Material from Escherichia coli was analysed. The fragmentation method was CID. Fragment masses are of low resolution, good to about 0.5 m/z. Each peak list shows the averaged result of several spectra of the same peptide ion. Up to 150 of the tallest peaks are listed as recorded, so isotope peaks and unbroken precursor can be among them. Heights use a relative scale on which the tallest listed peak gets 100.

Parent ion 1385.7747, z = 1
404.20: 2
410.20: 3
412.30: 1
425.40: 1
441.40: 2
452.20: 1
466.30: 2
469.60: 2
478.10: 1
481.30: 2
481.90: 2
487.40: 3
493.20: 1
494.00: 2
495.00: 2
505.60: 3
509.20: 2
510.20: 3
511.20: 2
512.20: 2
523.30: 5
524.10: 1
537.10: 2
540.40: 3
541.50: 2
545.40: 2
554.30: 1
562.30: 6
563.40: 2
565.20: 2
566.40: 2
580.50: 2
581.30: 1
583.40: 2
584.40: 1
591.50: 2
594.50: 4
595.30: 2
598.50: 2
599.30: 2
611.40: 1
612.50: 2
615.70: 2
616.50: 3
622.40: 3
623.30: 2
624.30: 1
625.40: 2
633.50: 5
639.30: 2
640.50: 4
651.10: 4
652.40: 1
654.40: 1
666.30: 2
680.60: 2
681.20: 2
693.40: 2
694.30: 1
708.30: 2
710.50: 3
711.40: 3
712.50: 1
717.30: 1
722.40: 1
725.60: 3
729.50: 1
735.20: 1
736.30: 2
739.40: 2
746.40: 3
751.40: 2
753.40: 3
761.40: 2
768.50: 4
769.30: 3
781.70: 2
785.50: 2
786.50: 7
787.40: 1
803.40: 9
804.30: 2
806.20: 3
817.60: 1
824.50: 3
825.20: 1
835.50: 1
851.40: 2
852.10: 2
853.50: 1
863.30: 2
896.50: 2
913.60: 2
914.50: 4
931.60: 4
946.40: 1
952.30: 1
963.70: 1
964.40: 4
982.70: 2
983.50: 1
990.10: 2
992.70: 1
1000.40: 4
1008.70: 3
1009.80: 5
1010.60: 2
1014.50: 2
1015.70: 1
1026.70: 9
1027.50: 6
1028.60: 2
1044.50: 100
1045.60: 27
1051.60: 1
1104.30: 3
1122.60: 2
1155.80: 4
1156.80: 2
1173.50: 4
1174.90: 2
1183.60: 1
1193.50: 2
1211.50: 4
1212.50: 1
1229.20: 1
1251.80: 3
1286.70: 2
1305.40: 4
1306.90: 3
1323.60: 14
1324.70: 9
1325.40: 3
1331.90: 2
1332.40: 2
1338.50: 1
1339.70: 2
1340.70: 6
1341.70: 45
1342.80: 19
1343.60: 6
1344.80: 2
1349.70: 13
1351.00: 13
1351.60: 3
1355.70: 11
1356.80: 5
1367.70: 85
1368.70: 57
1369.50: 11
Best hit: VIELQGIAGTSAAR (confident)
Calculated mass: 1384.7674 Da
From protein: Ribose import binding protein RbsB (rbsB, P02925)
Residues: 151-164
Order not fixed by the main ion series: V1-E3, L4-Q5, G6-R14
Ion assignments: 1044.50: y11, 1367.70: precursor-H2O, 1045.60: y11 isotope, 803.40: y9, 804.30: y9 isotope